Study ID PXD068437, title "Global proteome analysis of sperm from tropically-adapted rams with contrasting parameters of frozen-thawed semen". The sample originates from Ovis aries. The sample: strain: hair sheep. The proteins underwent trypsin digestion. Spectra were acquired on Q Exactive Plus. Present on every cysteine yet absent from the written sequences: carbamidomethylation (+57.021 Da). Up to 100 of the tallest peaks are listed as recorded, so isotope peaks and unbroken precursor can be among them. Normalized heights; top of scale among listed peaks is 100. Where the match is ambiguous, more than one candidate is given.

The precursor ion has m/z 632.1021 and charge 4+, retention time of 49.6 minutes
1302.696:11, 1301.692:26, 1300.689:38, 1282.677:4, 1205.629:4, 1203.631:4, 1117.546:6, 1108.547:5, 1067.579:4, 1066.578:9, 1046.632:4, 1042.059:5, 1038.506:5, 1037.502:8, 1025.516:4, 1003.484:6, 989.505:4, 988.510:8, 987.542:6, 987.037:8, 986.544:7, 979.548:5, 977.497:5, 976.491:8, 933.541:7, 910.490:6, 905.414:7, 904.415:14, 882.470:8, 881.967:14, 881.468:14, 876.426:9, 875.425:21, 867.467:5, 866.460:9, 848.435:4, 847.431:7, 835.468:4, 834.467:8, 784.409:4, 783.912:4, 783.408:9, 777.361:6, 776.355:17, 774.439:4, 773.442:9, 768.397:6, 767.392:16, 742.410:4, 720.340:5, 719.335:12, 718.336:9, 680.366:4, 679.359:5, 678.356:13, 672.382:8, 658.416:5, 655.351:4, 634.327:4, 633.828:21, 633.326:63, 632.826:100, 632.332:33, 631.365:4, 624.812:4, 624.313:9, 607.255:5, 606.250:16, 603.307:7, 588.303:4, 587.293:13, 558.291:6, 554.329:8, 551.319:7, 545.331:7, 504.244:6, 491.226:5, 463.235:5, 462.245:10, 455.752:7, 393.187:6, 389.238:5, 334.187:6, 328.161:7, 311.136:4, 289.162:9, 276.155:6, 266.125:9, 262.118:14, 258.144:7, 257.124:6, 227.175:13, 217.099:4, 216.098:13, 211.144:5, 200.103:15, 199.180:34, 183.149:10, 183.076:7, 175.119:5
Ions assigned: y5 (551.319), y7 (767.392), y8 (866.460), y9 (979.548), y10 (1066.578), y11 (1203.631), y12 (1300.689), y14^2 (783.408), y16^2 (881.468), y18^2 (986.544), b2 (227.175), b5 (554.329), y12-H2O (1282.677), y19-NH3^2 (1042.059), a2 (199.180), AQQ internal (328.161), PVH internal (334.187), PVHQ internal (462.245), PLPVHQ internal (672.382), y7 iso1 (768.397), y14^2 iso1 (783.912), y14^2 iso2 (784.409), y8 iso1 (867.467), y16^2 iso1 (881.967), y16^2 iso2 (882.470), y18^2 iso1 (987.037), y18^2 iso2 (987.542), y10 iso1 (1067.579), y12 iso1 (1301.692), y12 iso2 (1302.696)
Ranking:
1) LLAQQPLPVHQPHSLVSEGFTVK	confident, 99%
Modifications: none
Calculated mass: 2524.3802 Da
Precursor mass error: -0.4 ppm
Explained intensity: 31%
Bond coverage: 11 of 22
Order taken from the database: A3-Q5, P6-L7, P8-V9, H10-Q11, S17-E18, G19-K23